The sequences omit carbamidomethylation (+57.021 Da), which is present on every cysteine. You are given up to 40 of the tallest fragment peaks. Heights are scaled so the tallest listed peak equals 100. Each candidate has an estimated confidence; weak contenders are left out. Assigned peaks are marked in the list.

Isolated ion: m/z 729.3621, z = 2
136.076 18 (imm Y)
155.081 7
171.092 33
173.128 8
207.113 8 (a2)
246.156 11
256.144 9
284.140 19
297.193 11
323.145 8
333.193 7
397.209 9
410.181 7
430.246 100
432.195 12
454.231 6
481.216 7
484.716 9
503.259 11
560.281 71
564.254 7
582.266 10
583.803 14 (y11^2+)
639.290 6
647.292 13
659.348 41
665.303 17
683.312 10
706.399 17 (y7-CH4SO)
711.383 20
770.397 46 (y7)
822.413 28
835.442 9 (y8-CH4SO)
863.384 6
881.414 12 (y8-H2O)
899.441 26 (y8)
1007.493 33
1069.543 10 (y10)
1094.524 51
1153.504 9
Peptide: AYGPGIEPTGNM[Oxidation]VK[Label:13C(6)15N(2)]
P(correct): 80%
Measured neutral mass: 1456.710 Da

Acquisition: The sample derives from Homo sapiens. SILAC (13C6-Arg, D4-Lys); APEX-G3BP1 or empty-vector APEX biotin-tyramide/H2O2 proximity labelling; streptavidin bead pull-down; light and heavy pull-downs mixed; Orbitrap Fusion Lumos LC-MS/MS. Sample details: strain: PC-3; material: cells; extract: streptavidin pull-down of APEX-biotinylated proteins; silac mix: light empty-vector APEX control and heavy APEX-G3BP1. Digestion protease: trypsin. MS/MS on Orbitrap Fusion Lumos, fragmentation by HCD.